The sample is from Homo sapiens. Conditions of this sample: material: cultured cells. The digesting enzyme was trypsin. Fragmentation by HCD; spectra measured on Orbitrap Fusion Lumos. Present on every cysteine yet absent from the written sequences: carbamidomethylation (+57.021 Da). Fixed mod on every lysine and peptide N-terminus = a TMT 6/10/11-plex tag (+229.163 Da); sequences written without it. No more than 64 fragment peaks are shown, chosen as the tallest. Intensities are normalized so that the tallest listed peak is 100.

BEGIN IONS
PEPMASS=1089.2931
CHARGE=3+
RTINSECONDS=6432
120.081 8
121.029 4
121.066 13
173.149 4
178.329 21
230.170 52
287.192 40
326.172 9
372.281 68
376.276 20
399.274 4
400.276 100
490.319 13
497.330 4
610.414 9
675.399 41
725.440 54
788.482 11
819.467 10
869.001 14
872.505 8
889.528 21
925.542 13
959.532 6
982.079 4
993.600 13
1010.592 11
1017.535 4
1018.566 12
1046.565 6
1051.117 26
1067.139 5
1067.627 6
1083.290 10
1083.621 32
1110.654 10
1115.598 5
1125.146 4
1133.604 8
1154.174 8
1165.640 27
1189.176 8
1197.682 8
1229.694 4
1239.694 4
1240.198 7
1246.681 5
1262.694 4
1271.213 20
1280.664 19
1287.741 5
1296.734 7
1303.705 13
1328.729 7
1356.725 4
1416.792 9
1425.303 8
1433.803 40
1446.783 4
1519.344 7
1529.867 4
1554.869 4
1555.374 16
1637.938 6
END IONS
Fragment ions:
376.276: y1 +K
490.319: y2 +N
675.399: y4 +GQ
788.482: y5 +I
889.528: y6 +T
1018.566: y7 +E
1165.640: y8 +F
1280.664: y9 +D
1637.938: y10 +K
819.467: y10^2
869.001: y11^2 +V
925.542: y12^2 +I
982.079: y13^2 +I
1010.592: y14^2 +G
1067.139: y15^2 +L
1110.654: y16^2 +S
1154.174: y17^2 +S
1197.682: y18^2 +S
1271.213: y19^2 +F
1328.729: y20^2 +D
1433.803: y22^2 +PL
287.192: b1 +G
400.276: b2 +I
497.330: b3 +P
610.414: b4 +L
725.440: b5 +D
872.505: b6 +F
959.532: b7 +S
1046.565: b8 +S
1133.604: b9 +S
1246.681: b10 +L
1303.705: b11 +G
1416.792: b12 +I
1529.867: b13 +I
993.600: b15^2 +VK
1051.117: b16^2 +D
1189.176: b18^2 +FE
1239.694: b19^2 +T
1262.694: y19-17^2
1425.303: y22-17^2
1115.598: b9-18
1287.741: b20-17^2
372.281: a2
1083.290: parent-18^3
1083.621: parent-17^3
326.172: internal PLD
120.081: immonium F
230.170: intact tag
1240.198: b19^2 M+1
Rank 1: GIPLDFSSSLGIIVKDFETIGQNK - very strong
Chemical formula: C141[13C]12H248N31[15N]3O43
Theoretical neutral mass: 3264.8578 Da
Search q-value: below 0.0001
Source protein: Myoferlin (MYOF, Q9NZM1)
Protein positions: 56-79
Observed mass: 3264.857 Da
Residues the ladder does not order: G21-Q22